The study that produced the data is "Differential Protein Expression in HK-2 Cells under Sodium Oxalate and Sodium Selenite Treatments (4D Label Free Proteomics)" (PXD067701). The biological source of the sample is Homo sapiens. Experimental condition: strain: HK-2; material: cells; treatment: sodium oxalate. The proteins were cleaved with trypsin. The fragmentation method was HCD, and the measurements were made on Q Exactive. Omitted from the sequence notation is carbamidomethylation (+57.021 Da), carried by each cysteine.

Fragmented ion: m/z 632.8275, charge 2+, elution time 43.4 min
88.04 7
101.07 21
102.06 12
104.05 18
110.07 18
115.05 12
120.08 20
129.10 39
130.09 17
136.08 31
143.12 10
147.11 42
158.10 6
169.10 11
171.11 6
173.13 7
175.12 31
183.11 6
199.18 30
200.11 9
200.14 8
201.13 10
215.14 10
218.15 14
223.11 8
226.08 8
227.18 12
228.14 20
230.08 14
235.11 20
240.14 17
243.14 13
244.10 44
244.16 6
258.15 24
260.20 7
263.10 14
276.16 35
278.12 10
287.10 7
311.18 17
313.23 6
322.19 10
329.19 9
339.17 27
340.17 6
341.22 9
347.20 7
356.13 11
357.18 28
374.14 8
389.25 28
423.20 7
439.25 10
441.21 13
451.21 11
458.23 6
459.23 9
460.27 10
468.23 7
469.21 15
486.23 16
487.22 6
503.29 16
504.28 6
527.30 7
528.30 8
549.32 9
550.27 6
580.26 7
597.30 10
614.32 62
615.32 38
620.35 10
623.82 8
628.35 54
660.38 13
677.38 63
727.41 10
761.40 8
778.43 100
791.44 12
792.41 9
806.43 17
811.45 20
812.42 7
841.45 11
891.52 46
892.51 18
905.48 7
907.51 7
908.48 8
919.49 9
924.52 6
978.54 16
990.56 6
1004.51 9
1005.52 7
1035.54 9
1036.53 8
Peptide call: GGDGSLTGANLFR (prob. 50%); else GGDGSLTGANIFR (prob. 50%)
The sequence fits with Ile and with Leu.
Observed mass: 1263.640 Da
Ion assignments (top candidate): 175.12 y(1), 322.19 y(2), 549.32 y(4), 620.35 y(5), 677.38 y(6), 778.43 y(7), 891.52 y(8), 978.54 y(9), 115.05 b(2), 230.08 b(3), 287.10 b(4), 374.14 b(5), 487.22 b(6), 158.10 y(1)-NH3, 761.40 y(7)-NH3, 356.13 b(5)-H2O, 469.21 b(6)-H2O, 459.23 a(6), 623.82 prec-H2O²⁺, 88.04 imm. D, 120.08 imm. F